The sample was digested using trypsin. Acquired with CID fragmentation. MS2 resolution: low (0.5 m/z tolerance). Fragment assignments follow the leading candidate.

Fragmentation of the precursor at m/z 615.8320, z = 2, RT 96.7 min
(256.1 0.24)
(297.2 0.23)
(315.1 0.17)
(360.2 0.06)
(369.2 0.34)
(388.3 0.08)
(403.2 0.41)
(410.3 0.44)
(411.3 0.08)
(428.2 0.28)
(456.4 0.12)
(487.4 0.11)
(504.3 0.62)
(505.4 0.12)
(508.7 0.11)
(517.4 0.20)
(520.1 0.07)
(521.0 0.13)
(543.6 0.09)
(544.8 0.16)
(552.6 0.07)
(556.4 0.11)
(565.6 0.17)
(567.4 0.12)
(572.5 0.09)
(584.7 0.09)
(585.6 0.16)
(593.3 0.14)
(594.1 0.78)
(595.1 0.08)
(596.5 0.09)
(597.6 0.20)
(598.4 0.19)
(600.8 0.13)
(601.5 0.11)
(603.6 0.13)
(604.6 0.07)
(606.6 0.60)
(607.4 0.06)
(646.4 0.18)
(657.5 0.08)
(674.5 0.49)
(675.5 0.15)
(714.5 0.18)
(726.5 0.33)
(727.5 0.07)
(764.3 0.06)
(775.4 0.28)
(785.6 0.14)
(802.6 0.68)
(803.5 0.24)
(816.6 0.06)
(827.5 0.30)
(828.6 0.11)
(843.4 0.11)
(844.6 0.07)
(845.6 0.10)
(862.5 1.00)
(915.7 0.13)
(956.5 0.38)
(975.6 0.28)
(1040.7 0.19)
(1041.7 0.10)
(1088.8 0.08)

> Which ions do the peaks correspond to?
y(3) at 388.3 | y(4) at 517.4 | y(5) at 646.4 | y(6) at 775.4 | y(7) at 862.5 | y(8) at 975.6 | y(9)^2+ at 544.8 | b(2) at 256.1 | b(3) at 369.2 | b(4) at 456.4 | b(6) at 714.5 | b(7) at 843.4 | b(8) at 956.5 | b(5)-H2O at 567.4 | parent-H2O^2+ at 606.6

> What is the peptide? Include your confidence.
[+43.0058]-VLISEEEIQK
Probability correct: 0.90
Runners-up: -

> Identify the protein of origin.
Hypoxanthine-guanine phosphoribosyltransferase (hprT, P37472), residues 9 to 18.

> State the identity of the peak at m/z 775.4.
That's y(6) at m/z 775.4, in other words the last 6 residues (EEEIQK), charge 1+.

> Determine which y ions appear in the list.
y3, y4, y5, y6, y7, y8 and y9.